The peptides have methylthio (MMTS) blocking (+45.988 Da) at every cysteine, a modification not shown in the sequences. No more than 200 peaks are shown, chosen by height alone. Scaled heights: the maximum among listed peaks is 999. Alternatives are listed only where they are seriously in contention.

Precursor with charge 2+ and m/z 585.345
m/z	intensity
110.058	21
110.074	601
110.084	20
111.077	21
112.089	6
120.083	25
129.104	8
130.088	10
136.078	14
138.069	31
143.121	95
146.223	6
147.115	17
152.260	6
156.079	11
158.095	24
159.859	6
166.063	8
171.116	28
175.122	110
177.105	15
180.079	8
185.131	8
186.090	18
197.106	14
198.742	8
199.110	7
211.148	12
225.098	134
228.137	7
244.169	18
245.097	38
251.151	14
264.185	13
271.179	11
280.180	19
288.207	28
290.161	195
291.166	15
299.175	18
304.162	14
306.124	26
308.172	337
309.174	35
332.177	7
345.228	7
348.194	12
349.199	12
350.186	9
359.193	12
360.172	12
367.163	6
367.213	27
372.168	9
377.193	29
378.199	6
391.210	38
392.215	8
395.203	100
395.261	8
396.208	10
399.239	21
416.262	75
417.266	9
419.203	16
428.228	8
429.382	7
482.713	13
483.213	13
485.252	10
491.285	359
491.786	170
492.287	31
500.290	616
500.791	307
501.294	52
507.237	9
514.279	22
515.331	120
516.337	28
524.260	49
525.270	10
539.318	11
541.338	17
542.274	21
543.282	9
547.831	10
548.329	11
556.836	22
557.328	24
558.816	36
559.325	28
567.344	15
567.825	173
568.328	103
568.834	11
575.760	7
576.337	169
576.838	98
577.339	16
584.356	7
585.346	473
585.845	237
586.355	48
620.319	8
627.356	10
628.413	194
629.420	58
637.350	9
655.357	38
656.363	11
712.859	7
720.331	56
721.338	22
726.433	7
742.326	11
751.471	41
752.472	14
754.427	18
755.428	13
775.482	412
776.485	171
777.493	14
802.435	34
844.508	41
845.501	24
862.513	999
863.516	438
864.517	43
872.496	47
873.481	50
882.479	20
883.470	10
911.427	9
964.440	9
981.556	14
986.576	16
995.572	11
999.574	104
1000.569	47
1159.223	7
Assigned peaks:
| m/z | ion |
|---|---|
| 175.122 | y1 +R |
| 288.207 | y2 +I |
| 416.262 | y3 +Q |
| 515.331 | y4 +V |
| 628.413 | y5 +L |
| 775.482 | y6 +F |
| 862.513 | y7 +S |
| 999.574 | y8 +H |
| 500.290 | y8++ |
| 556.836 | y9++ +L |
| 171.116 | b2 +GL |
| 308.172 | b3 +H |
| 395.203 | b4 +S |
| 542.274 | b5 +F |
| 655.357 | b6 +L |
| 754.427 | b7 +V |
| 882.479 | b8 +Q |
| 995.572 | b9 +I |
| 158.095 | y1-NH3 |
| 271.179 | y2-NH3 |
| 399.239 | y3-NH3 |
| 844.508 | y7-H2O |
| 981.556 | y8-H2O |
| 491.285 | y8-H2O++ |
| 547.831 | y9-H2O++ |
| 290.161 | b3-H2O |
| 377.193 | b4-H2O |
| 524.260 | b5-H2O |
| 637.350 | b6-H2O |
| 143.121 | a2 |
| 280.180 | a3 |
| 514.279 | a5 |
| 726.433 | a7 |
| 576.337 | precursor-H2O++ |
| 585.346 | precursor++ |
| 225.098 | internal HS |
| 228.137 | internal VQ |
| 251.151 | internal LH |
| 348.194 | internal SFL |
| 372.168 | internal HSF |
| 485.252 | internal LHSF |
| 110.074 | immonium H |
| 120.083 | immonium F |
| 111.077 | immonium H 13C |
| 291.166 | b3-H2O 13C |
| 309.174 | b3 13C |
| 378.199 | b4-H2O 13C |
| 396.208 | b4 13C |
| 417.266 | y3 13C |
| 491.786 | y8-H2O++ 13C |
| 492.287 | y8-H2O++ 13C2 |
| 500.791 | y8++ 13C |
| 501.294 | y8++ 13C2 |
| 516.337 | y4 13C |
| 543.282 | b5 13C |
| 548.329 | y9-H2O++ 13C |
| 576.838 | precursor-H2O++ 13C |
| 577.339 | precursor-H2O++ 13C2 |
| 585.845 | precursor++ 13C |
| 629.420 | y5 13C |
| 656.363 | b6 13C |
| 755.428 | b7 13C |
| 776.485 | y6 13C |
| 777.493 | y6 13C2 |
| 863.516 | y7 13C |
| 864.517 | y7 13C2 |
| 1000.569 | y8 13C |
Suggested sequence: GLHSFLVQIR [0.99]
Modified residues: none
Explained intensity: 84%
Organism: Rattus norvegicus
Neutral mass: 1168.675 Da
Residues whose order the peaks leave open: none

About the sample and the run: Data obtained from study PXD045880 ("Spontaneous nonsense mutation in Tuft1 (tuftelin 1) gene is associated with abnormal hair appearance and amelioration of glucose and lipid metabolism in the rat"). The origin of the sample is Rattus norvegicus. Conditions of this sample: strain: BXH6 recombinant inbred; material: liver; genotype: Tuft1 nonsense mutant. Digestion of the proteins employed trypsin. Peptides were fragmented with HCD and the spectra were recorded on Orbitrap Exploris 480.